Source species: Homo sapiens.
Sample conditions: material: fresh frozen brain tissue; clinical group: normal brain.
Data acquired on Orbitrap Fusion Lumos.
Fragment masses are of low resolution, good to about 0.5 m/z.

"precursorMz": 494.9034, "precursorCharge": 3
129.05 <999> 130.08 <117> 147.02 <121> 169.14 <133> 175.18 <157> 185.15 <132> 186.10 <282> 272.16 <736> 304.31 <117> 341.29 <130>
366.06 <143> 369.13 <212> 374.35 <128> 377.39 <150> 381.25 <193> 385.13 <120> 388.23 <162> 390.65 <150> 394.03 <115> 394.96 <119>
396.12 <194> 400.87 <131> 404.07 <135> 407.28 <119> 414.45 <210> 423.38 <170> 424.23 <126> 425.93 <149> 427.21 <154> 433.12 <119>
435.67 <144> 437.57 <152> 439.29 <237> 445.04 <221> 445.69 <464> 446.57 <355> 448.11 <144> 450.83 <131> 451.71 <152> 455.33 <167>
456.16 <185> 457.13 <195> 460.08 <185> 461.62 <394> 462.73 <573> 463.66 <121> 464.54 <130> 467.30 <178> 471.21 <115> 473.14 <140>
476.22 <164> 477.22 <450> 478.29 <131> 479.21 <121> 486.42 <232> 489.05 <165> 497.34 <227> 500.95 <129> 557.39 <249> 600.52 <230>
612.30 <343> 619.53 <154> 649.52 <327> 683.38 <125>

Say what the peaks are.
y2 272.16, precursor-H3PO4+++ 462.73, y12++ 649.52, b2 186.10, b5 or b12-H3PO4++ 557.39, y3 439.29, y1 175.18

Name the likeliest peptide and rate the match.
* GKEELSASGKGS[+79.9663]PR: 95%

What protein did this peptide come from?
Apoptosis-inducing factor 3 (AIFM3, Q96NN9), residues 25 to 38.

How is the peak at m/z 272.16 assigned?
m/z 272.16 = y2; the last 2 residues (PR), charge 1+.

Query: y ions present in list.
y1, y2, y3 and y12.